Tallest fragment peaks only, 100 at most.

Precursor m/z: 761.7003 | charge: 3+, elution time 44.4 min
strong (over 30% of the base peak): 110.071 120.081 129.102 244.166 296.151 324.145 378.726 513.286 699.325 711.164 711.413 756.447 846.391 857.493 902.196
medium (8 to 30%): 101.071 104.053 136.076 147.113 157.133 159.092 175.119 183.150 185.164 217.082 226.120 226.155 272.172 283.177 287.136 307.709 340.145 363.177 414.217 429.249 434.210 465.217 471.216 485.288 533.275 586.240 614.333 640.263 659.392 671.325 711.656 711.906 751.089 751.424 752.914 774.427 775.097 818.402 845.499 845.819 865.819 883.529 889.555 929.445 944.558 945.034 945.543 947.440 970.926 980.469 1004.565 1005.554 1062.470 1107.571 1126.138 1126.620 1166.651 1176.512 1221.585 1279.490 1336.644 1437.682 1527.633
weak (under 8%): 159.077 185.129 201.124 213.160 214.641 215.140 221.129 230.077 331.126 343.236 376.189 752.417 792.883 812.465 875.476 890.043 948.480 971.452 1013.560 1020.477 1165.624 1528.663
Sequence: HWFDIFTDNCFTPGKMVPK - high
Calculated monoisotopic mass: 2282.0653 Da
Mass error: +6.0 ppm
Intensity explained: 61%
Cleavages seen: 15 of 18
Protein: N-acylglucosamine 2-epimerase (Amuc_1947, B2UNP4)
Residues the ladder does not order: H1-W2, G14-M16
Fragment annotation: Imm-M 104.053, Imm-H 110.071, Imm-F 120.081, y1-H2O 129.102, y1 147.113, Imm-W 159.092, TD internal 217.082, y2-H2O 226.155, DN internal 230.077, y2 244.166, PGK internal 283.177, a2 296.151, b2 324.145, TDN internal 331.126, y3 343.236, FDI internal 376.189, y7++ 378.726, PGKM internal 414.217, y8++ 429.249, b7-H2O++ 465.217, b3 471.216, PGKMV internal 513.286, b4 586.240, b10++ 640.263, y6 659.392, b5 699.325, y7 756.447, y14++ 792.883, a6 818.402, b6 846.391, y8 857.493, b7 947.440, b16++ 970.926, y17++ 980.469, y9 1004.565, b8 1062.470, y10 1107.571, b9 1176.512, y12 1336.644, y13 1437.682, b12 1527.633

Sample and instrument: organism=Akkermansia muciniphila ATCC BAA-835. Conditions of this sample: strain: MucT (ATCC BAA-835); material: cells; medium: basal medium; treatment: vehicle control; time: 12 h. The protease used was trypsin. Spectra from Orbitrap Exploris 480, fragmentation method HCD.